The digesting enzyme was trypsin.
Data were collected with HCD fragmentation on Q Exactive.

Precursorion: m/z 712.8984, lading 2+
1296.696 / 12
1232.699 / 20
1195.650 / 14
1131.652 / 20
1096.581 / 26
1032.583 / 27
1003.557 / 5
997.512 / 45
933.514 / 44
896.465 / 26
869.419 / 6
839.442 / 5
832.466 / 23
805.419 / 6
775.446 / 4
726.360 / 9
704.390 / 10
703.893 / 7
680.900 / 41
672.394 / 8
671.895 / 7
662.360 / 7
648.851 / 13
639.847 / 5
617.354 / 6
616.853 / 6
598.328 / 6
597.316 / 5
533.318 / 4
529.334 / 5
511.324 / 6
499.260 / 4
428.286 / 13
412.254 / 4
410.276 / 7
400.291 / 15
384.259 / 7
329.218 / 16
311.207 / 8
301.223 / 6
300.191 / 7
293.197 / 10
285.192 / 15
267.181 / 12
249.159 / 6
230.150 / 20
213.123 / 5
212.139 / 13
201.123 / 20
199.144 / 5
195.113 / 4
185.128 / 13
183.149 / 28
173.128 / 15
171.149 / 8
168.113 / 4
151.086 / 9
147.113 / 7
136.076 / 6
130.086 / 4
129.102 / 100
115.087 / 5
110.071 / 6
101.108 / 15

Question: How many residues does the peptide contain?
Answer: Residue count: 12.

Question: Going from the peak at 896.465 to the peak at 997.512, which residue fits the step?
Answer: That is a gap of 101.047, so it matches threonine (T) (residue mass 101.048).

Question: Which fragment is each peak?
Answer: 147.113 (y1 +K) | 597.316 (y4 +M(+15.99)FR) | 726.360 (y5 +E) | 839.442 (y6 +I) | 896.465 (y7 +G) | 997.512 (y8 +T) | 499.260 (y8²⁺) | 1096.581 (y9 +V) | 1195.650 (y10 +V) | 598.328 (y10²⁺) | 1296.696 (y11 +T) | 648.851 (y11²⁺) | 230.150 (b2 +KT) | 329.218 (b3 +V) | 428.286 (b4 +V) | 529.334 (b5 +T) | 639.847 (b11²⁺) | 129.102 (y1-H2O) | 130.086 (y1-NH3) | 533.318 (y4-CH4SO) | 662.360 (y5-CH4SO) | 775.446 (y6-CH4SO) | 832.466 (y7-CH4SO) | 933.514 (y8-CH4SO) | 1032.583 (y9-CH4SO) | 1131.652 (y10-CH4SO) | 1232.699 (y11-CH4SO) | 616.853 (y11-CH4SO²⁺) | 212.139 (b2-H2O) | 213.123 (b2-NH3) | 311.207 (b3-H2O) | 410.276 (b4-H2O) | 511.324 (b5-H2O) | 101.108 (a1) | 301.223 (a3) | 400.291 (a4) | 680.900 (parent-CH4SO²⁺) | 703.893 (parent-H2O²⁺) | 704.390 (parent-NH3²⁺) | 300.191 (internal TVV) | 617.354 (y11-CH4SO²⁺ isotope)

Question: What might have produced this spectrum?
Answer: {"KTVVTGIEM(+15.99)FRK": "confident"}